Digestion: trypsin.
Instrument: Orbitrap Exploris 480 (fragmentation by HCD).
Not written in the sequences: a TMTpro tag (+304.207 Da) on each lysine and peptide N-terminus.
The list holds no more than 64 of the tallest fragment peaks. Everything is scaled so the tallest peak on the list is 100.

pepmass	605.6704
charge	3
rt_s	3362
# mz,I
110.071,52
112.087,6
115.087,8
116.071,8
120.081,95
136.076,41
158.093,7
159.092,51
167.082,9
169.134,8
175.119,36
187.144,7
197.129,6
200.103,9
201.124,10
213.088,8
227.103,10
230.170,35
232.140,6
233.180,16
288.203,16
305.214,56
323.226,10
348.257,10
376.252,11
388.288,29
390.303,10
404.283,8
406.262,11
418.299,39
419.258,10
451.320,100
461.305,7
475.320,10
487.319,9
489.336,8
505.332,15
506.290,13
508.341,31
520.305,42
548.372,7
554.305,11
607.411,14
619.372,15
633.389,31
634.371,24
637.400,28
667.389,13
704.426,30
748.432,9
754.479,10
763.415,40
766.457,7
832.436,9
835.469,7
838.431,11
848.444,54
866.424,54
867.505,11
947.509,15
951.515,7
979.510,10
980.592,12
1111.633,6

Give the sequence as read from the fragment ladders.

The precursor ion (m/z 605.6704, charge 3+) has a neutral mass of 1813.989 Da.

Starting from a proton (1.007), the b series reads from the N-terminus:
b1 418.299: +417.292 = L/I with the terminal +304.21
b2 505.332: +87.033 = S
b3 634.371: +129.039 = E
b4 763.415: +129.044 = E
b5 866.424: +103.009 = C
b6 979.510: +113.086 = L/I
Taking water and the last b ion from MH+ leaves 817.48 = a stretch of undetermined residues

So far the sequence reads LSEECL<817.48>, with masses in place of the unread parts. L is written for L/I.

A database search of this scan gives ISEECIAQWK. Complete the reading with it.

817.48 = AQWK[TMTpro] (calculated 817.477)
The whole peptide comes to 1813.989 Da, against 1813.989 measured.

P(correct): 99%
Peak identities:
- 451.320: y1
- 637.400: y2
- 418.299: b1
- 505.332: b2
- 634.371: b3
- 763.415: b4
- 866.424: b5
- 979.510: b6
- 748.432: y3-NH3
- 487.319: b2-H2O
- 390.303: a1
- 838.431: a5
- 951.515: a6
- 159.092: imm(W)
- 305.214: intact tag